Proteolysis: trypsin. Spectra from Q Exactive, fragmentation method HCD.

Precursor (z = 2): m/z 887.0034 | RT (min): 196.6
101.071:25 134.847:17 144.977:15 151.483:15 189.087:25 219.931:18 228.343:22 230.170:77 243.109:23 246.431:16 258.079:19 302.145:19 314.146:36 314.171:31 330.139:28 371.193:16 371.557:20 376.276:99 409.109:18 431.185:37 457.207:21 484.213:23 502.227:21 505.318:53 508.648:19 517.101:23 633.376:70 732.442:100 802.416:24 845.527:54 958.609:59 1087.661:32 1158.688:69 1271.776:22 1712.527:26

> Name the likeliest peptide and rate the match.
* TSGGQALAELIVQEK[TMT6plex]	0.99

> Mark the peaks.
376.276 y1, 505.318 y2, 633.376 y3, 732.442 y4, 845.527 y5, 958.609 y6, 1087.661 y7, 1158.688 y8, 1271.776 y9, 189.087 b2, 431.185 b5, 502.227 b6, 484.213 b6-H2O, 243.109 internal GGQ, 314.146 internal GGQA, 314.171 internal LAE, 330.139 internal SGGQ, 101.071 immonium Q, 230.170 tag ion

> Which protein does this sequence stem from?
Myosin-binding protein C, cardiac-type (MYBPC3, A0A5F9D9Z5), residues 530 to 544.

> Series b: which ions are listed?
b2, b5 and b6.

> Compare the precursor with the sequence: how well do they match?
The expected m/z is 887.0014, making the error +2.2 ppm.